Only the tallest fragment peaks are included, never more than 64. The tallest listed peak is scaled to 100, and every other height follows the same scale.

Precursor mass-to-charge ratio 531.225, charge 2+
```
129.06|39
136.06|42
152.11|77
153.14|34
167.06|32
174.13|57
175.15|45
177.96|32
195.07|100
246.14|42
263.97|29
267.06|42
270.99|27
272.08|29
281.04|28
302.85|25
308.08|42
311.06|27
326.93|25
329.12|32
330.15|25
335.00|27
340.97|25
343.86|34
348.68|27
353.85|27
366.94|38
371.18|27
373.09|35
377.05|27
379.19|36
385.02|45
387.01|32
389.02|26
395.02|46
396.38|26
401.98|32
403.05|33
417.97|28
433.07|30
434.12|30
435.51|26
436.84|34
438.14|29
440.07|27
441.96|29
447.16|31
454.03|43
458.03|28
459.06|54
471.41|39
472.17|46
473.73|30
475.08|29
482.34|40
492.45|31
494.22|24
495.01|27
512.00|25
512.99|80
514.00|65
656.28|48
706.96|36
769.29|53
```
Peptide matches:
* GHLDS(ph)PEAR | 0.99
Molecular formula: C40H65N14O18P
Calculated monoisotopic mass: 1060.4339 Da
Share of listed intensity explained: 19%
Protein match: RNA-binding protein 42 (Rbm42, Q91V81)
Protein positions: 129-137
Taxon: Mus musculus
Assignments:
  175.15 y1
  246.14 y2
  472.17 y4
  195.07 b2
  308.08 b3
  656.28 y6-98
  769.29 y7-98
  167.06 a2
  482.34 precursor-98^2+

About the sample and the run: Sample origin: Mus musculus. Experimental condition: material: endothelial cells; extract: phosphopeptide enrichment, Fe-NTA. Instrument | Orbitrap Fusion Lumos. Fragments were measured at unit resolution, so match them within 0.5 m/z.